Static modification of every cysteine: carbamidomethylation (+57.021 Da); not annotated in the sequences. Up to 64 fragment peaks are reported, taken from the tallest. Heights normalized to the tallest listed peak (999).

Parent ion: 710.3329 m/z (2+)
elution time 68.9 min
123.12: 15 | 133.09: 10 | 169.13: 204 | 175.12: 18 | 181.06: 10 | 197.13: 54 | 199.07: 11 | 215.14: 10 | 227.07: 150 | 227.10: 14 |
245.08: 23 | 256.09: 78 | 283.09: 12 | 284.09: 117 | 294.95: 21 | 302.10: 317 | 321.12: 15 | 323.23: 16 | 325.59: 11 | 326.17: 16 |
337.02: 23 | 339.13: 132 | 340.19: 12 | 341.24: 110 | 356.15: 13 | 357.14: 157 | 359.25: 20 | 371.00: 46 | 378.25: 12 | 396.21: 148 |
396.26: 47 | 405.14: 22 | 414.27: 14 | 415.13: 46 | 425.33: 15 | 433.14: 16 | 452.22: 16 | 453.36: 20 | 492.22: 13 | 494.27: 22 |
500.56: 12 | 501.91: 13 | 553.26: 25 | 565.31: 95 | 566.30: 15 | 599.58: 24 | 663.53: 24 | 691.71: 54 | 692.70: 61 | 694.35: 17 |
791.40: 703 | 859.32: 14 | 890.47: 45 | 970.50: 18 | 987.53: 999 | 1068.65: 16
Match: EDGMPVPELYNR [0.99]
Molecular formula: C61H94N16O21S; Calculated monoisotopic mass: 1418.6500 Da; Error: +0.9 ppm; Bonds covered: 9 of 11; Measured neutral mass: 1418.651 Da; Order not shown by the fragments: E1-D2, Y10-N11
Fragment ions:
123.12: 15 [n/a] | 133.09: 10 [n/a] | 169.13: 204 [int PV-CO] | 175.12: 18 [y1] | 181.06: 10 [n/a] | 197.13: 54 [int PV] | 199.07: 11 [n/a] | 215.14: 10 [n/a] | 227.07: 150 [b2-H2O] | 227.10: 14 [int PE] |
245.08: 23 [b2] | 256.09: 78 [n/a] | 283.09: 12 [n/a] | 284.09: 117 [b3-H2O] | 294.95: 21 [n/a] | 302.10: 317 [b3] | 321.12: 15 [n/a] | 323.23: 16 [n/a] | 325.59: 11 [n/a] | 326.17: 16 [int VPE] |
337.02: 23 [n/a] | 339.13: 132 [n/a] | 340.19: 12 [int PEL] | 341.24: 110 [n/a] | 356.15: 13 [n/a] | 357.14: 157 [n/a] | 359.25: 20 [n/a] | 371.00: 46 [n/a] | 378.25: 12 [n/a] | 396.21: 148 [y6++] |
396.26: 47 [n/a] | 405.14: 22 [a4] | 414.27: 14 [n/a] | 415.13: 46 [b4-H2O] | 425.33: 15 [n/a] | 433.14: 16 [b4] | 452.22: 16 [y3] | 453.36: 20 [n/a] | 492.22: 13 [n/a] | 494.27: 22 [y8++] |
500.56: 12 [n/a] | 501.91: 13 [n/a] | 553.26: 25 [n/a] | 565.31: 95 [y4] | 566.30: 15 [n/a] | 599.58: 24 [n/a] | 663.53: 24 [n/a] | 691.71: 54 [n/a] | 692.70: 61 [n/a] | 694.35: 17 [y5] |
791.40: 703 [y6] | 859.32: 14 [n/a] | 890.47: 45 [y7] | 970.50: 18 [y8-NH3] | 987.53: 999 [y8] | 1068.65: 16 [n/a]

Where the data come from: Origin (species): Homo sapiens. Proteolytic enzyme: trypsin. These are HCD spectra.